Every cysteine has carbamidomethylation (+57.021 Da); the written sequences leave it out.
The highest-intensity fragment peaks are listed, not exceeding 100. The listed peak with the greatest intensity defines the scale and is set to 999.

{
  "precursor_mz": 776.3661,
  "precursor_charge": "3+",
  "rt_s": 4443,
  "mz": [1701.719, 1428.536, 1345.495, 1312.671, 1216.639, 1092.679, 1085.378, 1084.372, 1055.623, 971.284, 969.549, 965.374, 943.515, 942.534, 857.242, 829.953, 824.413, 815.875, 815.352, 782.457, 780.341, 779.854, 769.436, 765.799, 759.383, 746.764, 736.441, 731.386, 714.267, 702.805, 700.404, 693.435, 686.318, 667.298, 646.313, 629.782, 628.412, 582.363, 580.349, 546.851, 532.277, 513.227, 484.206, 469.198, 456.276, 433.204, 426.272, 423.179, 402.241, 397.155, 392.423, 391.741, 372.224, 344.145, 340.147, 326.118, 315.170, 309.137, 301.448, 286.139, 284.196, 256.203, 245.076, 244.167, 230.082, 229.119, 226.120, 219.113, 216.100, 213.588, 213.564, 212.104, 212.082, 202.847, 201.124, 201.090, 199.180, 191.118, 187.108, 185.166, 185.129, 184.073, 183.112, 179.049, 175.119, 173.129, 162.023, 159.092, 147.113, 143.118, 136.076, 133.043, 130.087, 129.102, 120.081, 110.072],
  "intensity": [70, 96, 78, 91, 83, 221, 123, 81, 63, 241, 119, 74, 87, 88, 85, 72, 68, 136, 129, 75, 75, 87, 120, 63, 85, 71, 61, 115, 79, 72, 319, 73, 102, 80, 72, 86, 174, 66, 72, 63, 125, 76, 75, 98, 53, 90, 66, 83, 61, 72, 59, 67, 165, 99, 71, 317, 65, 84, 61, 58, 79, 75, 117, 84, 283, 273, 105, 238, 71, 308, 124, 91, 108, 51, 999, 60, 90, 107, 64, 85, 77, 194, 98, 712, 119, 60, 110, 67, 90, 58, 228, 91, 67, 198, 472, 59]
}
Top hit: AFVDVNEEGTEAAAATAAIVAFC
Confidence in the match: 90%
Modified residues: only the fixed ones
Molecular formula: C101H155N25O36S
Calculated monoisotopic mass: 2326.0787 Da
Bonds covered: 6 of 22
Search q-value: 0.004
Protein: Leukocyte elastase inhibitor isoform X1 (serpinb1, A0AC58I2K6)
Location: 323-345
Measured neutral mass: 2326.076 Da
Cleavage: one end was not made by the enzyme
Peak assignments: 120.081 -> Imm-F, 133.043 -> Imm-C(cam), 179.049 -> y1, 191.118 -> a2, 219.113 -> b2, 326.118 -> y2, 397.155 -> y3, 433.204 -> b4, 532.277 -> b5

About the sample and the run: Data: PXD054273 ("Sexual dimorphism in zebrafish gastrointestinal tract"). The origin of the sample is Danio rerio. Sample conditions: material: gastrointestinal tract. Enzyme: trypsin. Instrument: Q Exactive HF, HCD.